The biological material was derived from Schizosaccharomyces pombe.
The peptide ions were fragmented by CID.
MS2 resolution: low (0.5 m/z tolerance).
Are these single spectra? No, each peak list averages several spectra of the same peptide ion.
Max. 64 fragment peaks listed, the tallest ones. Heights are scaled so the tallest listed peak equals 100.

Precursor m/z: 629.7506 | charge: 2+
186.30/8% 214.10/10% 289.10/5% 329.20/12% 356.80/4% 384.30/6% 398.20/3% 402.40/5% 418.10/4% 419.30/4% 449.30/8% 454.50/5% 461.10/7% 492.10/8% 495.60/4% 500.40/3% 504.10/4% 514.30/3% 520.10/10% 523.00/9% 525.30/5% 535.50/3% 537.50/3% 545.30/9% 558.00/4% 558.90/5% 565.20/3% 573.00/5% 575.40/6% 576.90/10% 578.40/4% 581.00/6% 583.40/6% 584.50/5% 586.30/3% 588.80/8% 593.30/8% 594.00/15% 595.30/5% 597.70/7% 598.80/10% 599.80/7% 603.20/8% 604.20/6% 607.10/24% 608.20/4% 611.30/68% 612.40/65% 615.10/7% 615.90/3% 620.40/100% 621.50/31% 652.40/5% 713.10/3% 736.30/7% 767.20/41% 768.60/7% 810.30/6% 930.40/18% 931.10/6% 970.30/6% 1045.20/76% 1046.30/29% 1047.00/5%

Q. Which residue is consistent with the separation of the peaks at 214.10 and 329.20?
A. It works out to 115.10, which fits aspartate (D) (residue mass 115.03).

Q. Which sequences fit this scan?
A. NVDYC(cam)SAC(cam)GGR
Conf.: 99%

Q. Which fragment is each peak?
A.
214.10  b2
289.10  y3
329.20  b3
449.30  y4
492.10  b4
520.10  y5
523.00  y9²⁺
607.10  y6
608.20  y6 13C
620.40  precursor-H2O²⁺
767.20  y7
810.30  b7
930.40  y8
970.30  b8
1045.20  y9
1046.30  y9 13C

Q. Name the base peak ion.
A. The peak at m/z 620.40 is the ion precursor-H2O²⁺, which here means the whole peptide after loss of water.

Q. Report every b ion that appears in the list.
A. b2, b3, b4, b7 and b8.

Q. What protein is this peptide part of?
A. Uncharacterized protein C16C9.05 (SPAC16C9.05, Q09819), residues 116 to 126.

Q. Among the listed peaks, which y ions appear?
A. y3, y4, y5, y6, y7, y8 and y9.